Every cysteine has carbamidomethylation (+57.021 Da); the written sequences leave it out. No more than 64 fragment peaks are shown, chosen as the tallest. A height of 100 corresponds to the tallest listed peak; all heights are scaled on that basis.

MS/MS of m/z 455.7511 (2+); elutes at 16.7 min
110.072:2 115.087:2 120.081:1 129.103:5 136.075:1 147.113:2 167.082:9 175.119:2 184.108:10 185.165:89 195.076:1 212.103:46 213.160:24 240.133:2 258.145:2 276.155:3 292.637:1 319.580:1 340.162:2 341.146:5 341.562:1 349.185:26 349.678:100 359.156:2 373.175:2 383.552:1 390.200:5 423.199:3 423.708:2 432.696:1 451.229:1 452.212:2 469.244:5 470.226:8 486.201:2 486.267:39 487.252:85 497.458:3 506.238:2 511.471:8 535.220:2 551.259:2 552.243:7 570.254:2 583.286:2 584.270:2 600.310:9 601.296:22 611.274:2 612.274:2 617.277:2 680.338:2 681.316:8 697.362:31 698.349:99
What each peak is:
147.113  y1+
276.155  y2+
390.200  y3+
487.252  y4+
601.296  y5+
698.349  y6+
349.678  y6++
213.160  b2+
129.103  y1-H2O+
258.145  y2-H2O+
373.175  y3-NH3+
469.244  y4-H2O+
470.226  y4-NH3+
584.270  y5-NH3+
292.637  y5-NH3++
681.316  y6-NH3+
185.165  a2+
184.108  int PN-CO
212.103  int PN
341.146  int PNQ[Deamidated]
423.199  int PNPN
552.243  int PNPNQ[Deamidated]
Likeliest peptide: LVPNPNQ[Deamidated]K
Posterior probability: 95%
Elemental formula: C40H67N11O13 | Calculated monoisotopic mass: 909.4920 Da | Mass error: -4.8 ppm | Share of listed intensity explained: 76% | Cleavages seen: 6 of 7 | Source protein: Thrombospondin-3 (THBS3, P49746) | Residues: 681-688 | Precursor neutral mass: 909.488 Da | Order taken from the database: L1-V2

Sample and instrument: Sample: Homo sapiens. Protease used: trypsin. The fragmentation method was HCD.